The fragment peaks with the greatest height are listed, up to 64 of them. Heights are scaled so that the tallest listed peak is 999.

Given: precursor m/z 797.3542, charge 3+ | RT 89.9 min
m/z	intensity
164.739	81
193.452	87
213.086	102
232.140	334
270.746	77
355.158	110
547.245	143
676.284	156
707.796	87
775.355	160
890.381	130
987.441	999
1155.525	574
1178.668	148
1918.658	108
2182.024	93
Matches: {"SSSAMASANLADEPAPDVEAEDGR": "90%"}
Elemental formula: C95H152N28O42S
Monoisotopic mass: 2389.0340 Da
Matched intensity: 77%
Cleavages seen: 7 of 23
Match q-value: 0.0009
Source protein: Caskin-1 (Caskin1, Q6P9K8)
Location: 955-978
Observed mass: 2389.041 Da
Stretches of unproven order: S1-E13, P14-A15, A20-D22, G23-R24
Annotation: 232.140 = y2+, 547.245 = y5+, 676.284 = y6+, 775.355 = y7+, 890.381 = y8+, 987.441 = y9+, 1155.525 = y11+, 213.086 = internal-PD

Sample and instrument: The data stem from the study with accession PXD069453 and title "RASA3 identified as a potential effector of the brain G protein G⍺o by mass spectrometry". The sample analysed here came from Mus musculus. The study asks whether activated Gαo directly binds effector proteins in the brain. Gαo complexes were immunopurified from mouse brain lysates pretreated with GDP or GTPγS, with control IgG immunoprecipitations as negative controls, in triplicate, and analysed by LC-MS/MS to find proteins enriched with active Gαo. Experimental condition: material: whole brain lysate immunoprecipitate; treatment: control IgG IP; extract: gel plug in-gel tryptic digest. Proteins were cut into peptides with trypsin. Spectra from Q Exactive Plus, fragmentation method HCD.